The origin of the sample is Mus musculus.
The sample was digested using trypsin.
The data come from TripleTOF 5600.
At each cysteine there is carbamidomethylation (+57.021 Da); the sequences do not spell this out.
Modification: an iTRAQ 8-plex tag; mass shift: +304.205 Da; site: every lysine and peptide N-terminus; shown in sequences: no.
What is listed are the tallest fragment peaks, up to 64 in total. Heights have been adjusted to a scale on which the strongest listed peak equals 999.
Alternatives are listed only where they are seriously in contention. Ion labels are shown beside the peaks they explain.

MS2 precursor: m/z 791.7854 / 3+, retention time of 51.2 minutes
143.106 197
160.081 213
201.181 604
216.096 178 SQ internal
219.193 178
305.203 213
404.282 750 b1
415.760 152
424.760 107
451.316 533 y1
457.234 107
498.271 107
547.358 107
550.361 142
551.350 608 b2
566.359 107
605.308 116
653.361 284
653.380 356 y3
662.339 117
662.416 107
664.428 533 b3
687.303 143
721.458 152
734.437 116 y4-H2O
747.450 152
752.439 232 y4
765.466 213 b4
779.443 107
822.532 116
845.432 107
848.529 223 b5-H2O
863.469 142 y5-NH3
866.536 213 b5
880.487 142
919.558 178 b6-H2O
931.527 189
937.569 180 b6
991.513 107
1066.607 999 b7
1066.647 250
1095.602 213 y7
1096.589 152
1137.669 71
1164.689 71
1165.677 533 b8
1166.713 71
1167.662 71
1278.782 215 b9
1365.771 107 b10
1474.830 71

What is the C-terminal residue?
K, that is, lysine.

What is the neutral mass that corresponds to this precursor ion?
Computed: 2372.334 Da. Method: (m/z − 1.00728) × 3.

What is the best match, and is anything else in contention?
VFLTTAEVISQQVSDK - 0.99

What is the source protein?
NADP-dependent malic enzyme (Me1, P06801), residues 477 to 492.

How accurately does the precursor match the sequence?
Error -2.9 ppm vs. calculated m/z 791.7877.

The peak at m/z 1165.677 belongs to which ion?
m/z 1165.677 is labelled b8, which refers to the first 8 residues (VFLTTAEV), charge 1+.

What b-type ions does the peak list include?
b1, b2, b3, b4, b5, b6, b7, b8, b9 and b10.